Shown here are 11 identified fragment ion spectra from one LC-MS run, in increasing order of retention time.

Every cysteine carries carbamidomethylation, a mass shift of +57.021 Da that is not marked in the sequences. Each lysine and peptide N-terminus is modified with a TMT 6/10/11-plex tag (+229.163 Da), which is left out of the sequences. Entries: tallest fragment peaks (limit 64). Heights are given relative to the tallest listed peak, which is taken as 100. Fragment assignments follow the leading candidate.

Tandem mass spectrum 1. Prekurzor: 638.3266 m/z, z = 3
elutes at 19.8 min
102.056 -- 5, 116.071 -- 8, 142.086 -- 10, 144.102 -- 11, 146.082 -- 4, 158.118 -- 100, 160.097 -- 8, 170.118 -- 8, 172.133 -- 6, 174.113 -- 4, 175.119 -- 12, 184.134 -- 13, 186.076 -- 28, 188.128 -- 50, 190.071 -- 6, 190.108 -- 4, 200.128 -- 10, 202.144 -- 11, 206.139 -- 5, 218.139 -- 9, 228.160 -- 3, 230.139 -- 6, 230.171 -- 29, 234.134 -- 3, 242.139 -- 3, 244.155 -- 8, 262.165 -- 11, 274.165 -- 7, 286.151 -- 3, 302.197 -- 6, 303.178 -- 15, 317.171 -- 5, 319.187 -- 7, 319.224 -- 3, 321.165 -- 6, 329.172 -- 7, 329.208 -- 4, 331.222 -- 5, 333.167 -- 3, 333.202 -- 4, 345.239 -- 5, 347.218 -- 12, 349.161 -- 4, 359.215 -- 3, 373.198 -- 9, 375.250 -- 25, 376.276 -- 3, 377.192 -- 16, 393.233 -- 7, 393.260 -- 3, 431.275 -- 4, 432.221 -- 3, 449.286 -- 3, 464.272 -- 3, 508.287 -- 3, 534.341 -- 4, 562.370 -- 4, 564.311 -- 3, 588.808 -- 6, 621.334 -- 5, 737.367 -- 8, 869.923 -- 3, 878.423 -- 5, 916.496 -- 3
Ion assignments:
y1 175.119
y2 303.178
y3 432.221
y7²⁺ 588.808
b1 393.233
b2 464.272
b5 737.367
y2-NH3 286.151
imm(E) 102.056
cleaved tag 230.171
Sequence: YAGTDEEKEEQR
Est. probability: 0.90
Mods: only the fixed ones; Chemical formula: C75[13C]8H131N19[15N]2O30

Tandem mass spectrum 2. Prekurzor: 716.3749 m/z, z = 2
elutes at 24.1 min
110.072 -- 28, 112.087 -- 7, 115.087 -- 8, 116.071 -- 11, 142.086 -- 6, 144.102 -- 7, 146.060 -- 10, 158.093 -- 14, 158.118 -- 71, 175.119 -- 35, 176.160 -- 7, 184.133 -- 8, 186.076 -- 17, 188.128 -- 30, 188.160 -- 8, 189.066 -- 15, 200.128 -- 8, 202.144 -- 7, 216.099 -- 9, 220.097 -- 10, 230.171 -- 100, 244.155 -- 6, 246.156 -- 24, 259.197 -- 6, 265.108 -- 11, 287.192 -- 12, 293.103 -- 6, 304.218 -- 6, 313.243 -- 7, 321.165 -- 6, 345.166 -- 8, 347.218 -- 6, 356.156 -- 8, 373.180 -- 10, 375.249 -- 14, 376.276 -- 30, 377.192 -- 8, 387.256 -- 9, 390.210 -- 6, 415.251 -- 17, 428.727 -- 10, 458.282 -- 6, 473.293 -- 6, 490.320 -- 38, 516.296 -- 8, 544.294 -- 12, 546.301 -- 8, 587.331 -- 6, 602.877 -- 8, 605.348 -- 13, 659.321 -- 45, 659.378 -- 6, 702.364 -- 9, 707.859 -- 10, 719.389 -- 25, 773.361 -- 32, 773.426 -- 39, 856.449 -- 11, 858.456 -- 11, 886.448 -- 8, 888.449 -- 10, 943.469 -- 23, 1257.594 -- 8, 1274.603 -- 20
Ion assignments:
y1 175.119
y3 390.210
y5 546.301
y6 659.378
y7 773.426
y8 888.449
b1 287.192
b2 415.251
b3 544.294
b4 659.321
b5 773.361
b6 886.448
b7 943.469
y1-NH3 158.093
y3-NH3 373.180
a1 259.197
a2 387.256
a3 516.296
a6 858.456
precursor-NH3²⁺ 707.859
imm(R-NH3) 112.087
cleaved tag 230.171
Sequence: GQEDNIGVNTR
Est. probability: 0.99
Mods: only the fixed ones; Chemical formula: C55[13C]4H99N18[15N]O22

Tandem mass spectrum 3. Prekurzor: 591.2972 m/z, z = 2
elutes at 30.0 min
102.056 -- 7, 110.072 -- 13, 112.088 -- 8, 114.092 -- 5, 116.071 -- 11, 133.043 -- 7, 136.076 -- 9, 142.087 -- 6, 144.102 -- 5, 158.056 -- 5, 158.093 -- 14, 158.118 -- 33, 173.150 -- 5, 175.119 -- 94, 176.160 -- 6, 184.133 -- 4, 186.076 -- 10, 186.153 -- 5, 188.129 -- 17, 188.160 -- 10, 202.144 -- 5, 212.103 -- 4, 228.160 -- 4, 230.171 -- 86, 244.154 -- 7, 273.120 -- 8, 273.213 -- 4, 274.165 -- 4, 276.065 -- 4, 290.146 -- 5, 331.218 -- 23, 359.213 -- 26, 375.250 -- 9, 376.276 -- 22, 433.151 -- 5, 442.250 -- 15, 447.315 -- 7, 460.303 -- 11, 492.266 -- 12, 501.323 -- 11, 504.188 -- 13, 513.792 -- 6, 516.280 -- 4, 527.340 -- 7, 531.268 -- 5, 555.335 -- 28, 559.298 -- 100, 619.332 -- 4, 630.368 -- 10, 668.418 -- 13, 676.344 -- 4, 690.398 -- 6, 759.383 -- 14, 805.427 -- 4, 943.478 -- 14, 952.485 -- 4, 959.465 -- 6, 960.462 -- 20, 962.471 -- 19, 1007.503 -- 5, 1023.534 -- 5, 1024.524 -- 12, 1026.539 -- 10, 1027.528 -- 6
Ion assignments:
y1 175.119
y2 290.146
y5 676.344
b1 359.213
b3 619.332
y1-NH3 158.093
y2-NH3 273.120
y3-NH3 433.151
y6-CH4SO 759.383
b2-CH4SO 442.250
b3-CH4SO 555.335
b4-CH4SO 668.418
b6-CH4SO 943.478
a1 331.218
precursor-CH4SO²⁺ 559.298
imm(E) 102.056
imm(R-NH3) 112.088
imm(C(cam)) 133.043
cleaved tag 230.171
Sequence: EM[+15.9949]ILCDR
Est. probability: 0.99
Mods: oxidation on M2; Chemical formula: C45[13C]4H85N12[15N]O16S2

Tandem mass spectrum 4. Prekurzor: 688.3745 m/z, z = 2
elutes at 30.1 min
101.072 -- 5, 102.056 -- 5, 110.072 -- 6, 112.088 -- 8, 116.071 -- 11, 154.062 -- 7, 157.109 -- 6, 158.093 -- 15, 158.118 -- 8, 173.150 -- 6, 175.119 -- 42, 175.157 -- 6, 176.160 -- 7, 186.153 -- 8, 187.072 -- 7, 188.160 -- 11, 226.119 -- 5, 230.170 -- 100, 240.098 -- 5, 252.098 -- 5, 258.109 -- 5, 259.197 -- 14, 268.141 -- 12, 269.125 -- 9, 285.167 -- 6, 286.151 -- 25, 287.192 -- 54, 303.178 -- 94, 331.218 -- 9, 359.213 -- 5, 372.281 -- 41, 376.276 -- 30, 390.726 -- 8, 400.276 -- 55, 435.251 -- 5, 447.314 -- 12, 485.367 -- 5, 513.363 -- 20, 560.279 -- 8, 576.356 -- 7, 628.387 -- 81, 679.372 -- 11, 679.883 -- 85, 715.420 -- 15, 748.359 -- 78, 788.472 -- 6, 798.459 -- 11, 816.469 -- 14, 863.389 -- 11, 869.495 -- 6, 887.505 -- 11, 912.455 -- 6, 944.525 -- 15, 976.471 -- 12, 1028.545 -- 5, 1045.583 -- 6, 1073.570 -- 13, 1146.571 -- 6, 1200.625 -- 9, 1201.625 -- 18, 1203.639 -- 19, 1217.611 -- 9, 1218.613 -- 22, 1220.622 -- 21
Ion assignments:
y1 175.119
y2 303.178
y5 560.279
y7 748.359
y8 863.389
y9 976.471
b1 287.192
b2 400.276
b3 513.363
b4 628.387
b5 715.420
b6 816.469
b7 887.505
b8 944.525
b9 1073.570
b10 1201.625
y1-H2O 157.109
y1-NH3 158.093
y2-H2O 285.167
y2-NH3 286.151
b6-H2O 798.459
b7-H2O 869.495
a1 259.197
a2 372.281
a3 485.367
a6 788.472
precursor-H2O²⁺ 679.372
internal GE 187.072
internal EQ-H2O 240.098
internal EQ 258.109
imm(Q) 101.072
imm(E) 102.056
imm(R-NH3) 112.088
cleaved tag 230.170
Sequence: GIIDSTAGEQR
Est. probability: 0.99
Mods: only the fixed ones; Chemical formula: C54[13C]4H99N16[15N]O21

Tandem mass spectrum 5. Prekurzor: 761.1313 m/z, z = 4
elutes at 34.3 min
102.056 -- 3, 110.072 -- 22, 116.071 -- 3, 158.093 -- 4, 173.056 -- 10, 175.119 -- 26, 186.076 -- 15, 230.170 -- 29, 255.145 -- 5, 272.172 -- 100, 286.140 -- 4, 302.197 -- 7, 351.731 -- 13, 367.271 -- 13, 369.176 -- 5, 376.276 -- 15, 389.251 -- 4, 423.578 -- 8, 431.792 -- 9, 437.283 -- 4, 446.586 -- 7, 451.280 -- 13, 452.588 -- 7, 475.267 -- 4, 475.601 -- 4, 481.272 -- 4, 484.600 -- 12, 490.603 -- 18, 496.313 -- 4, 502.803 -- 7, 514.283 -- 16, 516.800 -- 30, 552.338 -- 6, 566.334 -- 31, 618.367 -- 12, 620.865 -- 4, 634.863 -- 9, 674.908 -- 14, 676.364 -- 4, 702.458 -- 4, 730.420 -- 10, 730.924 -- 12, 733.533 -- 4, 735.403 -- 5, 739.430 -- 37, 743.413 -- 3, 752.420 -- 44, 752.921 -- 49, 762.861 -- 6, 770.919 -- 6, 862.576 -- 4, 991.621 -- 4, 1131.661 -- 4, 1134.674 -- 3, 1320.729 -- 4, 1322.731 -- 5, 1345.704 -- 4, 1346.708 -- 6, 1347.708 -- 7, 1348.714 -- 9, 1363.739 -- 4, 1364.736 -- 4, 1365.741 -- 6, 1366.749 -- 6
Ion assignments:
y1 175.119
y2 272.172
b2 702.458
b2²⁺ 351.731
b4²⁺ 451.280
b5²⁺ 516.800
b6 1131.661
b6²⁺ 566.334
b7²⁺ 634.863
b7³⁺ 423.578
b8³⁺ 452.588
b9²⁺ 735.403
b9³⁺ 490.603
b10²⁺ 770.919
b10³⁺ 514.283
y1-NH3 158.093
y2-NH3 255.145
internal GD 173.056
internal LGD 286.140
imm(E) 102.056
imm(H) 110.072
cleaved tag 230.170
Sequence: KDAQMVHSNALNEDTQDELGDPR
Est. probability: 0.90
Mods: only the fixed ones; Chemical formula: C120[13C]8H207N35[15N]2O46S

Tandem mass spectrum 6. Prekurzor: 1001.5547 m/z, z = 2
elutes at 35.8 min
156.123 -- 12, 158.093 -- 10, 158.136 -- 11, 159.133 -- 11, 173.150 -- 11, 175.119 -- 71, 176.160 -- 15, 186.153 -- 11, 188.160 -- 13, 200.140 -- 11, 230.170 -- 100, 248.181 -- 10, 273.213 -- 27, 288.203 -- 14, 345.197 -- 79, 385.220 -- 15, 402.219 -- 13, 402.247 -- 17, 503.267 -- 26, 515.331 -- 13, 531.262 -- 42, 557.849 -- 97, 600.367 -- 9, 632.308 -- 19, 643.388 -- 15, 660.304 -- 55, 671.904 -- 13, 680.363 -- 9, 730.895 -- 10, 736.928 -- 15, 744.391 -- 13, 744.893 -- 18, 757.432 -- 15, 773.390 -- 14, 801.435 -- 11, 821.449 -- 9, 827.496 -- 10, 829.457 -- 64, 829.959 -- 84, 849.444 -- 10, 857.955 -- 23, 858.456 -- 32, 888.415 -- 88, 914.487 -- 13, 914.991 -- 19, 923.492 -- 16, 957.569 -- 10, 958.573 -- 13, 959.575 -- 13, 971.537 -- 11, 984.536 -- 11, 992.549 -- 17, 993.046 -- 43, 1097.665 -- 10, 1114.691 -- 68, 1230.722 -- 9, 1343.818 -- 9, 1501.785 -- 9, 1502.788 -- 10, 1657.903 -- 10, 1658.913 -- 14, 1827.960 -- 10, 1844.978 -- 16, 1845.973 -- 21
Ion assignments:
y1 175.119
y2 288.203
y3 402.247
y4 515.331
y5 643.388
y6 757.432
y7 1114.691
y7²⁺ 557.849
y9²⁺ 671.904
y12 1657.903
y12²⁺ 829.457
b1 345.197
b2 402.219
b3 531.262
b4 660.304
b5 773.390
b6 888.415
b8²⁺ 680.363
b9²⁺ 744.391
b11²⁺ 857.955
y1-NH3 158.093
y3-NH3 385.220
y7-NH3 1097.665
b11-NH3²⁺ 849.444
a3 503.267
a4 632.308
precursor-H2O²⁺ 992.549
precursor-NH3²⁺ 993.046
internal KNQ 600.367
cleaved tag 230.170
b9²⁺+i 744.893
y12²⁺+i 829.959
b11²⁺+i 858.456
y12+i 1658.913
Sequence: DGEEIDKNQINIR
Est. probability: 0.99
Mods: only the fixed ones; Chemical formula: C79[13C]8H146N22[15N]2O29

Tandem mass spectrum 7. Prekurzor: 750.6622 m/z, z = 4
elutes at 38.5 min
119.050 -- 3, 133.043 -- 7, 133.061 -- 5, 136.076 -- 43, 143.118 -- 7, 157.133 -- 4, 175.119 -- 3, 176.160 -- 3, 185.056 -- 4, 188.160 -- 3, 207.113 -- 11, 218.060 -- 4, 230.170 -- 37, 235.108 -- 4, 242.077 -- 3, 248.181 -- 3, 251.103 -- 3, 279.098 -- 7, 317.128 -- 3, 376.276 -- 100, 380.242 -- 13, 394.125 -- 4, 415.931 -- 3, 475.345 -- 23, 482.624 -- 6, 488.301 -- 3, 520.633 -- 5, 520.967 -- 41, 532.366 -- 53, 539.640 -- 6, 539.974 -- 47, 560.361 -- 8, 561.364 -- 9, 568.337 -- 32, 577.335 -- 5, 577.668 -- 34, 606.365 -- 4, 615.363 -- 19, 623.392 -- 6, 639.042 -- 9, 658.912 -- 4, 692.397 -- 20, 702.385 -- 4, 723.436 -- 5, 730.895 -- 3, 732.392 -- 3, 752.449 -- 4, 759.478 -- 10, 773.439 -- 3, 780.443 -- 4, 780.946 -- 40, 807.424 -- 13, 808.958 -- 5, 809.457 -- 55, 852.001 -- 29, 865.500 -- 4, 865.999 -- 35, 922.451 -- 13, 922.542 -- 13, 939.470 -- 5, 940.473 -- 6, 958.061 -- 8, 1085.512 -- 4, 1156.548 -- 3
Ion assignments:
y1 376.276
y2 475.345
y3 532.366
y4 692.397
y5 807.424
y6 922.451
y7 1085.512
y8 1156.548
b3 759.478
b3²⁺ 380.242
b5²⁺ 623.392
b5³⁺ 415.931
b6²⁺ 658.912
b7²⁺ 723.436
b7³⁺ 482.624
b8²⁺ 780.946
b8³⁺ 520.967
b9²⁺ 809.457
b9³⁺ 539.974
b10²⁺ 865.999
b10³⁺ 577.668
b11²⁺ 922.542
b11³⁺ 615.363
b12²⁺ 958.061
b12³⁺ 639.042
internal AY-CO 207.113
internal CG 218.060
internal AY 235.108
internal YD-CO 251.103
internal YD 279.098
internal CGV 317.128
internal YDD 394.125
imm(C(cam)) 133.043
imm(Y) 136.076
cleaved tag 230.170
Sequence: GKDKEAEDGIIAYDDCGVK
Est. probability: 0.99
Mods: only the fixed ones; Chemical formula: C119[13C]16H219N27[15N]4O42S

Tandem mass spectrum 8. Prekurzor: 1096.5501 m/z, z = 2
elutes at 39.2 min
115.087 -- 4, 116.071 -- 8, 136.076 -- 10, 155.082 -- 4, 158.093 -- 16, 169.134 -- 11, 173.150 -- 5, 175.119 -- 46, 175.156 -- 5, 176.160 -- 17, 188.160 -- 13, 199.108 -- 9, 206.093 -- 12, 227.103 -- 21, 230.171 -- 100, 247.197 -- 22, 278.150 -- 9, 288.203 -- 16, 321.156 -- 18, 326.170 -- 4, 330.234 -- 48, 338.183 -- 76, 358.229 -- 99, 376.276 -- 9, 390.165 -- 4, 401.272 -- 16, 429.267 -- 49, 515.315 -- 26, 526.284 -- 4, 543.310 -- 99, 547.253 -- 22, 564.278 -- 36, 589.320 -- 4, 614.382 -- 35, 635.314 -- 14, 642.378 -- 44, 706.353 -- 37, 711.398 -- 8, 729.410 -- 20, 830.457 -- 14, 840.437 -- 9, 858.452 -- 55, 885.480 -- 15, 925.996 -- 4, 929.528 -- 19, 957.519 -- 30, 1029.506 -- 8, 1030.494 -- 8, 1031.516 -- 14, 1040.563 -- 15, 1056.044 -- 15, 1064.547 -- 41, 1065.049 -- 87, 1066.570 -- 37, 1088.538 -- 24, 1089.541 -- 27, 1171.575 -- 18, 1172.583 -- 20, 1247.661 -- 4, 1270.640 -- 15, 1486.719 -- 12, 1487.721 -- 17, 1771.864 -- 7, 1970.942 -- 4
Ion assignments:
y1 175.119
y2 338.183
y4 564.278
y5 635.314
y6 706.353
y9 1031.516
y10 1088.538
b1 358.229
b2 429.267
b3 543.310
b4 642.378
b5 729.410
b6 858.452
b7 957.519
y1-NH3 158.093
y2-NH3 321.156
y4-NH3 547.253
y11-CH4SO 1171.575
y12-CH4SO 1270.640
y14-CH4SO 1486.719
b3-NH3 526.284
b5-H2O 711.398
b6-H2O 840.437
b8-CH4SO 1040.563
a1 330.234
a2 401.272
a3 515.315
a4 614.382
a6 830.457
a7 929.528
precursor-CH4SO²⁺ 1064.547
internal GP 155.082
internal PE-CO 199.108
internal PE 227.103
internal PVE 326.170
internal PEY 390.165
imm(Y) 136.076
cleaved tag 230.171
precursor-CH4SO²⁺+i 1065.049
y10+i 1089.541
y11-CH4SO+i 1172.583
y14-CH4SO+i 1487.721
Sequence: QANVSEVM[+15.9949]GPVEAAPEYR
Est. probability: 0.99
Mods: oxidation on M8; Chemical formula: C91[13C]4H151N24[15N]O32S

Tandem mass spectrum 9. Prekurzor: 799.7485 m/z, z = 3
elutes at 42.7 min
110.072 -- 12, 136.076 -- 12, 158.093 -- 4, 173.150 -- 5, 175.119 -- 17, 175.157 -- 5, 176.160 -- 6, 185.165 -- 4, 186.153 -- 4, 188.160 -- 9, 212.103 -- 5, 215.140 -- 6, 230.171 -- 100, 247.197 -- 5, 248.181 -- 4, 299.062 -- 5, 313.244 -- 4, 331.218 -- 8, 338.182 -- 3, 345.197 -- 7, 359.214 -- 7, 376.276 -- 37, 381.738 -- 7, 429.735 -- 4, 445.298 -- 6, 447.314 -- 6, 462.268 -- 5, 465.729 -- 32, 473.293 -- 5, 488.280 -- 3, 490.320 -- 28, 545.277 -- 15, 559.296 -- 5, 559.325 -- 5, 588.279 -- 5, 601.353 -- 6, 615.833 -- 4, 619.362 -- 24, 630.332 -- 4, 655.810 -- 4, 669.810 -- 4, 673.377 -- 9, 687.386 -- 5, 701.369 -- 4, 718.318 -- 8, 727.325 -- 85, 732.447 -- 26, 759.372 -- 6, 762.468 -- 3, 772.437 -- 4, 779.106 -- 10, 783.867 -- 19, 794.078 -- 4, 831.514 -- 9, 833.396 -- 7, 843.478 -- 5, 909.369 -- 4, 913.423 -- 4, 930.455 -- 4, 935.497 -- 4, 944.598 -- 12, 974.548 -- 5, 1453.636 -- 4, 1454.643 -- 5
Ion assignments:
y1 376.276
y2 490.320
y3 619.362
y4 732.447
y5 831.514
y6 944.598
b1 359.214
b3 545.277
b6 930.455
b6²⁺ 465.729
b9²⁺ 588.279
b10²⁺ 669.810
b11 1453.636
b11²⁺ 727.325
b12²⁺ 783.867
b13²⁺ 833.396
y2-NH3 473.293
y3-H2O 601.353
b6-NH3 913.423
b11-H2O²⁺ 718.318
a1 331.218
precursor-NH3³⁺ 794.078
imm(Y) 136.076
cleaved tag 230.171
b11+i 1454.643
Sequence: EADRNDSGTYDLVLENK
Est. probability: 0.99
Mods: only the fixed ones; Chemical formula: C96[13C]8H167N25[15N]2O37

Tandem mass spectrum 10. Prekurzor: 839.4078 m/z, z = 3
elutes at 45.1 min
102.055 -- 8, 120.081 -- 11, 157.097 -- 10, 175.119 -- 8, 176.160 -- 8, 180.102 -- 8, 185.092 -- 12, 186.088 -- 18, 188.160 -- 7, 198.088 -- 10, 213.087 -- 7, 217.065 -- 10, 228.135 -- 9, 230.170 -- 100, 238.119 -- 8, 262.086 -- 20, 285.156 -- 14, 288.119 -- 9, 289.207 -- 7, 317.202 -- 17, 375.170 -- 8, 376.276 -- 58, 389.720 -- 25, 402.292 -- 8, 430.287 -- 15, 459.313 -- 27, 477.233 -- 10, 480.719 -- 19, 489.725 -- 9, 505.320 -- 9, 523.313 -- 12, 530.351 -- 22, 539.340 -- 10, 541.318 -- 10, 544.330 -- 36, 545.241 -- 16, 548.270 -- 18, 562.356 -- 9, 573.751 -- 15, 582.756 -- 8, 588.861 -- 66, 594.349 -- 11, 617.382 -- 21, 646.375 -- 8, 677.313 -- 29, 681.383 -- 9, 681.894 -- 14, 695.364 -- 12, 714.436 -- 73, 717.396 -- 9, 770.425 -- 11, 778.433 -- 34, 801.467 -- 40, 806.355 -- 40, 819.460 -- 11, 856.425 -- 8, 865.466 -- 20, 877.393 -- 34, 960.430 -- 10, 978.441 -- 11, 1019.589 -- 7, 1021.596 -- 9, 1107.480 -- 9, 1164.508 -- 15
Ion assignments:
y1 376.276
y2 523.313
y3 594.349
y4 681.383
y5 778.433
y5²⁺ 389.720
y6 865.466
b2 477.233
b3 548.270
b4 677.313
b5 806.355
b6 877.393
b7 978.441
b8 1107.480
b9 1164.508
y2-CH4SO 459.313
y3-CH4SO 530.351
y4-CH4SO 617.382
y5-CH4SO 714.436
y6-CH4SO 801.467
b7-H2O 960.430
internal SAE 288.119
internal LM[+15.9949]N 375.170
imm(E) 102.055
cleaved tag 230.170
Sequence: CSAEEATEGLM[+15.9949]NLSPSAM[+15.9949]K
Est. probability: 0.98
Mods: oxidation on M11 and oxidation on M18; Chemical formula: C97[13C]8H176N24[15N]2O38S3

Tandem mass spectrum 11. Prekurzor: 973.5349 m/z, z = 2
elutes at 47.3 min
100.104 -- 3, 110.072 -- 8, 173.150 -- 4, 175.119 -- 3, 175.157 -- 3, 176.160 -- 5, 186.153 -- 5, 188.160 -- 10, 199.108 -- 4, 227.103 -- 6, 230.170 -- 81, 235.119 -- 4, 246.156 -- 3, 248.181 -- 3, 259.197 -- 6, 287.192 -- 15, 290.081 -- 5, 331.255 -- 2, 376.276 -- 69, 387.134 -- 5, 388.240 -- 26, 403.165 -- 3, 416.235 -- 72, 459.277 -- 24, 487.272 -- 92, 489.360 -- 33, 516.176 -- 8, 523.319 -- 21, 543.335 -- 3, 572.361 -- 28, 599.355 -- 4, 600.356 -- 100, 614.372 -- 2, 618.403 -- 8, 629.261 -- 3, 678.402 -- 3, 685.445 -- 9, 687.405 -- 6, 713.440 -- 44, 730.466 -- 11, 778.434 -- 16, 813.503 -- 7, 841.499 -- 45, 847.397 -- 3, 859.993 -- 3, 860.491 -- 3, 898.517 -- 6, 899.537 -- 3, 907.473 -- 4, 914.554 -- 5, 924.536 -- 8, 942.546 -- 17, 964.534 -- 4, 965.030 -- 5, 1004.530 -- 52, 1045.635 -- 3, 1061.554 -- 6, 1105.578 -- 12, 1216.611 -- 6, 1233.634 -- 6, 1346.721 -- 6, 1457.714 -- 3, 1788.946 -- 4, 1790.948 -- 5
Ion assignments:
y1 376.276
y2 489.360
y3 618.403
y4 778.434
y5 907.473
y6 1004.530
y7 1105.578
y8 1233.634
y9 1346.721
b1 287.192
b2 416.235
b3 487.272
b4 600.356
b5 713.440
b6 841.499
b7 942.546
b11 1457.714
y8-NH3 1216.611
b7-H2O 924.536
a1 259.197
a2 388.240
a3 459.277
a4 572.361
a5 685.445
a6 813.503
a7 914.554
precursor-H2O²⁺ 964.534
precursor-NH3²⁺ 965.030
internal TP 199.108
internal PE 227.103
internal EC 290.081
internal PEC 387.134
internal CEI 403.165
internal PECE 516.176
internal PECEI 629.261
cleaved tag 230.170
Sequence: GEALLQTPECEIK
Est. probability: 0.99
Mods: only the fixed ones; Chemical formula: C79[13C]8H146N18[15N]2O27S

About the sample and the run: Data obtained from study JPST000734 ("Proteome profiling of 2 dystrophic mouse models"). The sample derives from Mus musculus. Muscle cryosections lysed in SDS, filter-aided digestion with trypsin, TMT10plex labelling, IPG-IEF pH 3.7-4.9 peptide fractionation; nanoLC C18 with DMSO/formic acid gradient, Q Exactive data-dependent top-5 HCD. Sample conditions: strain: C57BL/6 background; material: tibialis anterior muscle; health: mixed: healthy and Duchenne muscular dystrophy models; time: 16 weeks of age; multiplexed genotypes: wild type, mdx, mdx52 (3 mice each); fraction: IEF fraction 34. The peptides come from proteins digested with trypsin. Recorded with HCD fragmentation (instrument: Q Exactive).